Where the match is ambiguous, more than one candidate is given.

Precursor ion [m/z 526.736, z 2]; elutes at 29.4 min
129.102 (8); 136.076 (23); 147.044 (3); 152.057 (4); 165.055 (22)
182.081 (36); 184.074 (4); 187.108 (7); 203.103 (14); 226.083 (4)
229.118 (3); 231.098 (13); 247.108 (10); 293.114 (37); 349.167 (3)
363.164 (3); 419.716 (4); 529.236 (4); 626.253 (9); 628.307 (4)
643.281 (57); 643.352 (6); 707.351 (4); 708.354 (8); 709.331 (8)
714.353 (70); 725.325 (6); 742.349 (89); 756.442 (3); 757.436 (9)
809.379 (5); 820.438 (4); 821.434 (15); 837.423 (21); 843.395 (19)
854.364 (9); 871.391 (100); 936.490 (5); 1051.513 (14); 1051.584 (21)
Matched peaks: y1 (182.081), y6 (809.379), b4 (529.236), b5 (643.281), b6 (742.349), b7 (871.391), y2-H2O (293.114), b2-H2O (226.083), b5-NH3 (626.253), b6-NH3 (725.325), b6-NH3²⁺ (363.164), b7-NH3 (854.364), a6 (714.353), a7 (843.395), VE internal (229.118), immonium Y (136.076)
Putative IDs:
* NERENVEY (prob. 0.99)
Mods: none; Elemental formula: C43H65N13O18; Calculated mass: 1051.4571 Da; Matched intensity: 69%; Backbone bonds with an ion: 5 of 7; Source protein: Zinc finger Ran-binding domain-containing protein 2 (ZRANB2, O95218); Neutral mass: 1051.457 Da

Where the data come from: Sample organism: Homo sapiens. Conditions of this sample: material: primary tumor tissue (large intestine); clinical group: colorectal adenocarcinoma; extract: HLA class I peptides (W6/32 immunoprecipitation). Take into account that no protease digestion was applied to these peptides. Mass spectrometer used: Orbitrap Ascend.